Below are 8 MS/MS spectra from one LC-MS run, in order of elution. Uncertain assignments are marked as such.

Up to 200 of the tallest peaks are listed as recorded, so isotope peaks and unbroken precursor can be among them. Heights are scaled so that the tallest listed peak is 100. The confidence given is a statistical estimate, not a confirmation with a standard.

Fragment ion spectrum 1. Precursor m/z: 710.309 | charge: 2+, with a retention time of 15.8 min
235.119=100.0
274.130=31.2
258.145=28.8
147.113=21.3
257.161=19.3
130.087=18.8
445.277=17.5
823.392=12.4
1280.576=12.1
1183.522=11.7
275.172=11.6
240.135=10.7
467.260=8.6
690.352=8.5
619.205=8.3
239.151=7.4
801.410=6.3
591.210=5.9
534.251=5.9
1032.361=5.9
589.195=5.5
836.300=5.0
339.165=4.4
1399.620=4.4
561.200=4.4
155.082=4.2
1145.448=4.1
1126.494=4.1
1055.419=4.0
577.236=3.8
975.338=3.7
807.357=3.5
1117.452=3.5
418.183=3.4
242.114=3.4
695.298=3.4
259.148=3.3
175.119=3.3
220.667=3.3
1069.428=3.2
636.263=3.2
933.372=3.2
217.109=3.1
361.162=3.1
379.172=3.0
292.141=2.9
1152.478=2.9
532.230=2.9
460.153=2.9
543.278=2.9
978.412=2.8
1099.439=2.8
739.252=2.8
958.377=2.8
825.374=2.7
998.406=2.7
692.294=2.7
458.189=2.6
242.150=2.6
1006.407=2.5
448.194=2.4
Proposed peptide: HPGSSEPGSDGLQK, carrying an aluminium ion in place of three protons (+23.958 Da) at an undetermined site
Est. probability: 90%
Precursor neutral mass: 1418.603 Da
Ion assignments: b2 at 235.119 | b3-H2O at 274.130 | y2-NH3 at 258.145 | y1 at 147.113 | y2-H2O at 257.161 | y1-NH3 at 130.087 | y4 at 445.277 | y2 at 275.172 | b6 at 619.205 | y8 at 801.410 | a6 at 591.210 | b11 at 1032.361 | PG internal at 155.082 | b12 at 1145.448 | b10 at 975.338 | a12 at 1117.452 | PGS internal at 242.114 | y2-NH3 13C at 259.148 | b2-H2O at 217.109 | b4-H2O at 361.162 | b4 at 379.172 | b3 at 292.141 | y5-NH3 at 543.278 | LQ internal at 242.150 | b5-H2O at 448.194

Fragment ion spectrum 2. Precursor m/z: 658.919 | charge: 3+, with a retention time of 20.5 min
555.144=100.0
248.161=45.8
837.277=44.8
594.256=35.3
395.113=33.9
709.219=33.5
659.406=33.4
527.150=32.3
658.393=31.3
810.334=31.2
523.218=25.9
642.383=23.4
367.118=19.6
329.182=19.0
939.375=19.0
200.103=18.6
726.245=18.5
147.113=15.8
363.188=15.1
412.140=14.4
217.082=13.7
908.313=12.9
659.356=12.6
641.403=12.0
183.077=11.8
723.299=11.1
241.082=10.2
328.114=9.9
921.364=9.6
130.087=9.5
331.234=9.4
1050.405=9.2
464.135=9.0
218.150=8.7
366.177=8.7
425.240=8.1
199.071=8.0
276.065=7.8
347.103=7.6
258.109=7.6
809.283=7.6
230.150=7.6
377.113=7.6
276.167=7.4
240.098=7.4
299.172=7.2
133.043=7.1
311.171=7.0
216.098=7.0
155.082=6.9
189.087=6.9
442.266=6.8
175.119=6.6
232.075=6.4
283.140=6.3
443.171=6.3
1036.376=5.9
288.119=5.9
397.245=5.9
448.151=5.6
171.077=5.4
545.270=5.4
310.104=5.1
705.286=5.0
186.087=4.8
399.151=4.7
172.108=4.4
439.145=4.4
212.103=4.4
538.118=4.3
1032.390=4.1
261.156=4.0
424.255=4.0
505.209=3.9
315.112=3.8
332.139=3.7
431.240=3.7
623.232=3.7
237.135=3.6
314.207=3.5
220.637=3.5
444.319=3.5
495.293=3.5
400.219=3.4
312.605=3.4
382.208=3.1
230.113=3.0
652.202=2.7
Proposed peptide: C(pyrocam)GGHC(cam)PGQAQESEAC(cam)DTK
Est. probability: 70%
Not ruled out: something else - 30%
Precursor neutral mass: 1973.735 Da
Ion assignments: b5 at 555.144 | y2 at 248.161 | b8 at 837.277 | y5 at 594.256 | b4 at 395.113 | b7 at 709.219 | a5 at 527.150 | y7 at 810.334 | y4 at 523.218 | a4 at 367.118 | y8 at 939.375 | QA internal at 200.103 | y1 at 147.113 | y3 at 363.188 | GGHC(cam) internal at 412.140 | ES internal at 217.082 | b9 at 908.313 | y6 at 723.299 | y8-H2O at 921.364 | y1-NH3 at 130.087 | y9-NH3 at 1050.405 | ES-H2O internal at 199.071 | C(cam)D internal at 276.065 | AC(cam)D internal at 347.103 | QE internal at 258.109 | a8 at 809.283 | y2-H2O at 230.150 | C(cam)DT internal at 377.113 | QE-H2O internal at 240.098 | imm C(cam) at 133.043 | PG internal at 155.082 | ES-CO internal at 189.087 | AC(cam) internal at 232.075 | PGQ internal at 283.140 | C(cam)PGQ internal at 443.171 | b10 at 1036.376 | SEA internal at 288.119 | SEAC(cam) internal at 448.151 | y6-H2O at 705.286 | GQ internal at 186.087 | QA-CO internal at 172.108 | y4-H2O at 505.209 | C(cam)PG internal at 315.112 | QE-CO internal at 230.113 | b6 at 652.202

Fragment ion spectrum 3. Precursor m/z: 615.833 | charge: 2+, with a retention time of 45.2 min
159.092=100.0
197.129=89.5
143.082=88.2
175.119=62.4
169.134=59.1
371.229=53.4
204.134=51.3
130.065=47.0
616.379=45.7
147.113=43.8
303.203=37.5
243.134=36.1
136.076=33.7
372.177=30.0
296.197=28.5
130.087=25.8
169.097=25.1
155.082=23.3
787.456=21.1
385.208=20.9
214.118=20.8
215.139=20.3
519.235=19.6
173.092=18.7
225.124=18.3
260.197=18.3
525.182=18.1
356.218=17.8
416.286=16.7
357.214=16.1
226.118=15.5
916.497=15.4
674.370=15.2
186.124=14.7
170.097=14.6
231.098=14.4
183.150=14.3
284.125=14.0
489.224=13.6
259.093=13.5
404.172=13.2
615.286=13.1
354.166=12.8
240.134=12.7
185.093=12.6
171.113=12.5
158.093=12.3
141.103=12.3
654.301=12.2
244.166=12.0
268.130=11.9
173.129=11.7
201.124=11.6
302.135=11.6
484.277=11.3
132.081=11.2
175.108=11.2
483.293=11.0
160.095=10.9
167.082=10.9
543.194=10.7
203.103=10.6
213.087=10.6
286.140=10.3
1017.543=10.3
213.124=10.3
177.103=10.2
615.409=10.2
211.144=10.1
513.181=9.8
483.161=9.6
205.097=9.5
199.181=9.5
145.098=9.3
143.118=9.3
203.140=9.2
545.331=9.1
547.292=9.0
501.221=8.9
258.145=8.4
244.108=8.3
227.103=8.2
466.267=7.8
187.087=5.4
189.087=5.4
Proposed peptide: AAATELEELVGK
Est. probability: 99%
Modified residues: none
Formula: C53H91N13O20
Backbone bonds with an ion: 10 of 11
Precursor neutral mass: 1229.651 Da
Ion assignments: b2 at 143.082 | y2 at 204.134 | y1 at 147.113 | y3 at 303.203 | ELE internal at 372.177 | y1-NH3 at 130.087 | y7 at 787.456 | b3 at 214.118 | y4 at 416.286 | y8 at 916.497 | y6 at 674.370 | a3 at 186.124 | ATE-H2O internal at 284.125 | ELE-H2O internal at 354.166 | ATE internal at 302.135 | y9 at 1017.543 | y5 at 545.331 | ELEE internal at 501.221

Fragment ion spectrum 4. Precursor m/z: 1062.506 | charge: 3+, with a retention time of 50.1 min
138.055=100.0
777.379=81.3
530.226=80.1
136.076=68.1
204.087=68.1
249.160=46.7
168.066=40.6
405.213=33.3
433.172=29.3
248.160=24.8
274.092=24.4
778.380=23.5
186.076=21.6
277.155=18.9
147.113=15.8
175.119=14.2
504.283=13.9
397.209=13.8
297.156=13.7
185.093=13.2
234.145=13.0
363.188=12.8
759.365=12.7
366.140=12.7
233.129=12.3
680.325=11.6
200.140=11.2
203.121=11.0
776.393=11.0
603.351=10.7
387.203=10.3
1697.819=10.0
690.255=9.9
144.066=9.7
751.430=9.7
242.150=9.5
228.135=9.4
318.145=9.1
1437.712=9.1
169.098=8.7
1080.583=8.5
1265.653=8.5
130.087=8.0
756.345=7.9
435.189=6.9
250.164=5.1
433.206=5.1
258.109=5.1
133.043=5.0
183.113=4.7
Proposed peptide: YIQVVYLHNNNISAVGSNDFC(cam)PPGYN(deam)TK
Est. probability: 90%
Modified residues: carbamidomethylation on C21 and deamidation on N26
Formula: C142H209N37O45S
Backbone bonds with an ion: 9 of 27
Precursor neutral mass: 3184.496 Da
Ion assignments: y7 at 777.379 | PPGYN(deam) internal at 530.226 | imm Y at 136.076 | a2 at 249.160 | b3 at 405.213 | PGYN(deam) internal at 433.172 | y2 at 248.160 | y7 13C at 778.380 | b2 at 277.155 | y1 at 147.113 | b4 at 504.283 | y3 at 363.188 | y7-H2O at 759.365 | y6 at 680.325 | b5 at 603.351 | b3-H2O at 387.203 | AVG internal at 228.135 | PGY internal at 318.145 | y1-NH3 at 130.087 | a2 13C at 250.164 | imm C(cam) at 133.043

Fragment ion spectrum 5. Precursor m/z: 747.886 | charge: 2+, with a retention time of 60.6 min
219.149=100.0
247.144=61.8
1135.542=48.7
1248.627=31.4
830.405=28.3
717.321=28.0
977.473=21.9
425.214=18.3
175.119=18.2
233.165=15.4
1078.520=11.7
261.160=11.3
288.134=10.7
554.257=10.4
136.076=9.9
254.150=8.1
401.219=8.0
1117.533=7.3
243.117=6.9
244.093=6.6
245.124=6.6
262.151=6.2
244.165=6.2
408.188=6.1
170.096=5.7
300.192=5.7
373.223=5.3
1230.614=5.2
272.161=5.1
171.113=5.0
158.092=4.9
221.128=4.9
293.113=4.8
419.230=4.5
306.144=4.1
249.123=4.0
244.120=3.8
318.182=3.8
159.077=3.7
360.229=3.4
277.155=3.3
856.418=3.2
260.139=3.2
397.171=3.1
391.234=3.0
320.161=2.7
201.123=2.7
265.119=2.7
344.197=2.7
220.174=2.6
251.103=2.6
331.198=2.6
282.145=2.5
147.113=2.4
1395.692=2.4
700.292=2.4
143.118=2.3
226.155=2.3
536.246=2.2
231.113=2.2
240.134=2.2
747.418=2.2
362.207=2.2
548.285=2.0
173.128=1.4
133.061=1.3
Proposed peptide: VFLGTFLYEYSR
Est. probability: 99%
Modified residues: none
Formula: C73H103N15O19
Backbone bonds with an ion: 11 of 11
Precursor neutral mass: 1493.757 Da
Ion assignments: a2 at 219.149 | b2 at 247.144 | y9 at 1135.542 | y10 at 1248.627 | y6 at 830.405 | y5 at 717.321 | y7 at 977.473 | y3 at 425.214 | y1 at 175.119 | FL-CO internal at 233.165 | y8 at 1078.520 | FL internal at 261.160 | GTF-H2O internal at 288.134 | y4 at 554.257 | imm Y at 136.076 | LGT-H2O internal at 254.150 | y9-H2O at 1117.533 | y2-NH3 at 245.124 | y2 at 262.151 | y3-NH3 at 408.188 | y10-H2O at 1230.614 | LGT internal at 272.161 | LG internal at 171.113 | y1-NH3 at 158.092 | TF-CO internal at 221.128 | YE internal at 293.113 | FLGT internal at 419.230 | GTF internal at 306.144 | TF internal at 249.123 | FLG internal at 318.182 | GT internal at 159.077 | b3 at 360.229 | LY internal at 277.155 | YE-CO internal at 265.119 | TFL-H2O internal at 344.197 | YS internal at 251.103 | y11 at 1395.692 | y5-NH3 at 700.292 | LG-CO internal at 143.118 | y4-H2O at 536.246 | TF-H2O internal at 231.113 | TFL internal at 362.207

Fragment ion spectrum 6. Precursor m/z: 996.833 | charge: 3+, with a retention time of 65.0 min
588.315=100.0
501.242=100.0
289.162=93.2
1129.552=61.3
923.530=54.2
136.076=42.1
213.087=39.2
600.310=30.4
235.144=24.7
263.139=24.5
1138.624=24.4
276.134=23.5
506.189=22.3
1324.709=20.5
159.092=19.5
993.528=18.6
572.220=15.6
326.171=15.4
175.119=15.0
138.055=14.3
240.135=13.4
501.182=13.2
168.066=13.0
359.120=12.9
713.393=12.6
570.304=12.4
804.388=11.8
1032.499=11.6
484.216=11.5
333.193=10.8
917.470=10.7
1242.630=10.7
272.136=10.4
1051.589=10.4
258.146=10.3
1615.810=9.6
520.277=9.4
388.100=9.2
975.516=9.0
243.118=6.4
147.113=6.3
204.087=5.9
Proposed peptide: KEVYTATSIFQDDFVIPDISEPGTWK isolated at M+2
Est. probability: 90%
Modified residues: none
Formula: C138H204N30O44
Backbone bonds with an ion: 11 of 25
Precursor neutral mass: 2987.477 Da (M+2 peak)
Ion assignments: y5 at 588.315 | y10 at 1129.552 | imm Y at 136.076 | FQDD internal at 506.189 | imm W at 159.092 | b9 at 993.528 | IPD internal at 326.171 | b2-H2O at 240.135 | QDD internal at 359.120 | y5-H2O at 570.304 | y7 at 804.388 | y9 at 1032.499 | y2 at 333.193 | y8 at 917.470 | y11 at 1242.630 | b2 at 258.146 | b4 at 520.277 | b9-H2O at 975.516 | y1 at 147.113

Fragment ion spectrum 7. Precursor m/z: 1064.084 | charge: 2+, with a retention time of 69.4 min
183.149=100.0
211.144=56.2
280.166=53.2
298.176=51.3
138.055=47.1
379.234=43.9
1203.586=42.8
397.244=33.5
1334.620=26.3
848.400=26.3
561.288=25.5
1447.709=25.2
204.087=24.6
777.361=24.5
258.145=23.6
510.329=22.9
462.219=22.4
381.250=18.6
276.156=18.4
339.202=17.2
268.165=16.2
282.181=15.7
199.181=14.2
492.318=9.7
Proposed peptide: LGIPISVLMGANIASEVADEK
Est. probability: 90%
Modified residues: none
Formula: C93H159N23O31S
Backbone bonds with an ion: 9 of 20
Precursor neutral mass: 2126.153 Da
Ion assignments: PIS-H2O internal at 280.166 | PIS internal at 298.176 | y12 at 1203.586 | PISV internal at 397.244 | y13 at 1334.620 | y8 at 848.400 | y5 at 561.288 | y14 at 1447.709 | y7 at 777.361 | y2-H2O at 258.145 | PISVL internal at 510.329 | y4 at 462.219 | b4 at 381.250 | y2 at 276.156 | GIP internal at 268.165

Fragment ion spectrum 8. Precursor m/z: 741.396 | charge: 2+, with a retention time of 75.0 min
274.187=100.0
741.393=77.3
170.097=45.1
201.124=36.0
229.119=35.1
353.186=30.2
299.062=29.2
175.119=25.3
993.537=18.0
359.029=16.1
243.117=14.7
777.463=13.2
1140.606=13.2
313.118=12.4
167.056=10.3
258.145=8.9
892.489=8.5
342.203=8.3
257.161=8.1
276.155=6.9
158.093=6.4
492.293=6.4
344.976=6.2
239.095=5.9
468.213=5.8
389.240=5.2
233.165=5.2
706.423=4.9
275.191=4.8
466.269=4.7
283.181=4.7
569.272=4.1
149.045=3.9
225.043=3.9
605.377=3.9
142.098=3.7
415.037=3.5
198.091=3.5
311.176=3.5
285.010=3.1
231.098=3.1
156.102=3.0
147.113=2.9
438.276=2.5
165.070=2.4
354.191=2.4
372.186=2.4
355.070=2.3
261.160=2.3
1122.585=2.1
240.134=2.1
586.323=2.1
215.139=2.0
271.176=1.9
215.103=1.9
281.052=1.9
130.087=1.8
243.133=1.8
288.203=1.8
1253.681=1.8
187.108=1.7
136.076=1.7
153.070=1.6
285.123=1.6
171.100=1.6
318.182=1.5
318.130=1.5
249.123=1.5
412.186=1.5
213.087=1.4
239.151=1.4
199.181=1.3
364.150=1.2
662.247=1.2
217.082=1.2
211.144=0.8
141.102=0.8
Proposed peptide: DLLFTDATLGFLR
Est. probability: 90%
Modified residues: none
Formula: C69H108N16O20
Backbone bonds with an ion: 10 of 12
Precursor neutral mass: 1480.777 Da
Ion assignments: a2 at 201.124 | b2 at 229.119 | y1 at 175.119 | y9 at 993.537 | y7 at 777.463 | y10 at 1140.606 | y8 at 892.489 | b3 at 342.203 | y1-NH3 at 158.093 | y4 at 492.293 | y6 at 706.423 | y5 at 605.377 | y10-H2O at 1122.585 | y2-NH3 at 271.176 | y2 at 288.203 | y11 at 1253.681 | LGF internal at 318.182 | FTD internal at 364.150

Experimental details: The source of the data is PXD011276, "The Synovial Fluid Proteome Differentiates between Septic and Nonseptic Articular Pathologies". The sample material stems from Equus caballus. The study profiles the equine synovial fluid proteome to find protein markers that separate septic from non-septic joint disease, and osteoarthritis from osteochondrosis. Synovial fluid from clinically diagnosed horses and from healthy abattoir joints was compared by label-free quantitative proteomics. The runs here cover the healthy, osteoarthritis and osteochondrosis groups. Proteolysis was carried out with trypsin. Spectra from Q Exactive.